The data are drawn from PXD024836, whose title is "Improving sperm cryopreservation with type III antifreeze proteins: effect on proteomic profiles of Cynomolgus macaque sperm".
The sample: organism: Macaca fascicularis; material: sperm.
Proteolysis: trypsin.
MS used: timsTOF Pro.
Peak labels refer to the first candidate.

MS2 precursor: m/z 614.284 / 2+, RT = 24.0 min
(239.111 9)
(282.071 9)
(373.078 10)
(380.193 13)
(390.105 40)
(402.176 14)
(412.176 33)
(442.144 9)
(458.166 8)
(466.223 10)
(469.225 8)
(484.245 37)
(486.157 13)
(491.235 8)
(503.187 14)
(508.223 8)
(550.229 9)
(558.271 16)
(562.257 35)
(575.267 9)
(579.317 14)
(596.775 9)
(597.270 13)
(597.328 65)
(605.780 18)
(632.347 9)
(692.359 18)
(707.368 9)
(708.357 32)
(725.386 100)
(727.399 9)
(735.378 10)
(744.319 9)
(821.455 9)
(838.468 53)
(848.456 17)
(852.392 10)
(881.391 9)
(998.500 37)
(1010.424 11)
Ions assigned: y4 (484.25), y5 +L (597.33), y6 +Q (725.39), y7 +L (838.47), y8 +C(cam) (998.50), b3 +DNC(cam) (390.11), b4 +L (503.19), b6 +QL (744.32), b7 +H (881.39), b8 +E (1010.42), y5-18 (579.32), y6-18 (707.37), y6-17 (708.36), y8-17^2 (491.24), b3-17 (373.08), b4-17 (486.16), p-17^2 (605.78), internal-C(cam)LQ (402.18)
Peptide call: DNC(cam)LQLHEAK (0.99)
Molecular formula: C50H82N16O18S
Explained intensity: 64%
Bonds covered: 7 of 9
Peptide ends: one end was not made by the enzyme
Order taken from the database: D1-N2, A9-K10